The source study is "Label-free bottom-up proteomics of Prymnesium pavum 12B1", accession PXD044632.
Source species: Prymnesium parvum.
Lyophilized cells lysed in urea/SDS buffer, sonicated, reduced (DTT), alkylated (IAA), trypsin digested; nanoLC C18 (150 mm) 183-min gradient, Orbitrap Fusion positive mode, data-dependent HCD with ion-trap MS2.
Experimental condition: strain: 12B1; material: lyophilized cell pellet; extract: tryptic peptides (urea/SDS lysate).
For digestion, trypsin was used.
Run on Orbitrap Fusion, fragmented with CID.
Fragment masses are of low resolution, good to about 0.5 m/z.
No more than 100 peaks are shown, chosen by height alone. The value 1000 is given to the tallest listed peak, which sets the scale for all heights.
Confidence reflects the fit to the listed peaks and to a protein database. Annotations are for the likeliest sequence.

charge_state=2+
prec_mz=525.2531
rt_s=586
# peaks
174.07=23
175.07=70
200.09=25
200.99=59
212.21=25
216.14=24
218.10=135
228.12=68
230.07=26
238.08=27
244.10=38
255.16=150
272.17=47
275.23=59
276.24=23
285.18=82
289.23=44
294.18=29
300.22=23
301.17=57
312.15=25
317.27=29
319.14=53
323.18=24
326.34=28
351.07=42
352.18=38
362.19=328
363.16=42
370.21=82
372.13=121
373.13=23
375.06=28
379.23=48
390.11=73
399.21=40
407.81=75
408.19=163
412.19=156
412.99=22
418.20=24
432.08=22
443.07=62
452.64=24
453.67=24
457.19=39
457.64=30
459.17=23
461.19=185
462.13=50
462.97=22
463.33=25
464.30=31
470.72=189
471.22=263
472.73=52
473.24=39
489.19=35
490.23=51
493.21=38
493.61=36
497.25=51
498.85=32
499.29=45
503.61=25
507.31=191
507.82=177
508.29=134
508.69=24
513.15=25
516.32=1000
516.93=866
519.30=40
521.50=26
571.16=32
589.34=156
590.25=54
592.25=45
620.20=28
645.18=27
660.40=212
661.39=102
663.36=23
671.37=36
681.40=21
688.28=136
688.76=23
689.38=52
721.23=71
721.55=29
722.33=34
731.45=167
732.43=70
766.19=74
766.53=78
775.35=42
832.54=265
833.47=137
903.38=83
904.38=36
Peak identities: 275.23 y2; 362.19 y3; 589.34 y5; 660.40 y6; 731.45 y7; 832.54 y8; 218.10 b2; 319.14 b3; 390.11 b4; 688.28 b7; 775.35 b8; 903.38 b9; 200.09 b2-H2O; 301.17 b3-H2O; 372.13 b4-H2O; 461.19 b5 or y4; 516.32 prec-H2O++; 363.16 y3 iso1; 373.13 b4-H2O iso1; 590.25 y5 iso1; 661.39 y6 iso1; 732.43 y7 iso1; 833.47 y8 iso1; 904.38 b9 iso1
Leading candidate: GC[Carbamidomethyl]TAAQVSQK [0.99]
Modified residues: carbamidomethylation on C2
Theoretical neutral mass: 1048.4971 Da
Precursor error: -5.2 ppm
From protein: Uncharacterized protein (AB1Y20_006965, A0AB34J1V7)
Protein positions: 1154-1163
Organism: Prymnesium parvum
Observed mass: 1048.492 Da
Stretches of unproven order: G1-C2, Q6-V7